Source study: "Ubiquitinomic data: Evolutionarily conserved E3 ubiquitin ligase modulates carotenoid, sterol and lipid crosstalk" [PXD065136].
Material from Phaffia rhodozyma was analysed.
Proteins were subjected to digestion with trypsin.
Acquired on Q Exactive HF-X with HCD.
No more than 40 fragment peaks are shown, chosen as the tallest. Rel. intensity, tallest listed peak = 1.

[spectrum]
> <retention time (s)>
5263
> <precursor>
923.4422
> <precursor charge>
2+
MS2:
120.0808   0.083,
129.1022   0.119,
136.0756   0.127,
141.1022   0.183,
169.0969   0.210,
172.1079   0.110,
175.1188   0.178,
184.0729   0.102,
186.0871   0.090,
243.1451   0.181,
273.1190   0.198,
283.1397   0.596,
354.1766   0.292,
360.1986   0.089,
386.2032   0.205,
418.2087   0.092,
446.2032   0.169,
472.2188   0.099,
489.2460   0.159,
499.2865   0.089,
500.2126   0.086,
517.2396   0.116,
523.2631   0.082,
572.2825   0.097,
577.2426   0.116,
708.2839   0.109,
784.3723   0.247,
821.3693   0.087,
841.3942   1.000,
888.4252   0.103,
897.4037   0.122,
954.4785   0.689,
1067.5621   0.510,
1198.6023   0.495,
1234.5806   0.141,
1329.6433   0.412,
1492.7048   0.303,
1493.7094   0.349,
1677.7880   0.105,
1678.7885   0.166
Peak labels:
| m/z | ion |
|---|---|
| 175.1188 | y1 +R |
| 360.1986 | y3 +GQ |
| 523.2631 | y4 +Y |
| 784.3723 | y7 +GGF |
| 841.3942 | y8 +G |
| 954.4785 | y9 +L |
| 1067.5621 | y10 +L |
| 1198.6023 | y11 +M |
| 1329.6433 | y12 +M |
| 1492.7048 | y13 +Y |
| 1677.7880 | y15 +GQ |
| 169.0969 | b2 +AP |
| 354.1766 | b4 +GQ |
| 517.2396 | b5 +Y |
| 500.2126 | b5-NH3 |
| 141.1022 | a2 |
| 489.2460 | a5 |
| 186.0871 | int(GQ) |
| 283.1397 | int(PGQ) |
| 446.2032 | int(PGQY) |
| 577.2426 | int(PGQYM) |
| 708.2839 | int(PGQYMM) |
| 120.0808 | imm F |
| 136.0756 | imm Y |
| 1493.7094 | y13 isotope |
| 1678.7885 | y15 isotope |
Match: APGQYMMLLGGGFYGQR
Probability: 0.99
Modified residues: none
Formula: C83H124N22O22S2
Calculated monoisotopic mass: 1844.8702 Da
Precursor error: -0.2 ppm
Matched intensity: 80%
Protein's organism: Phaffia rhodozyma
Measured neutral mass: 1844.870 Da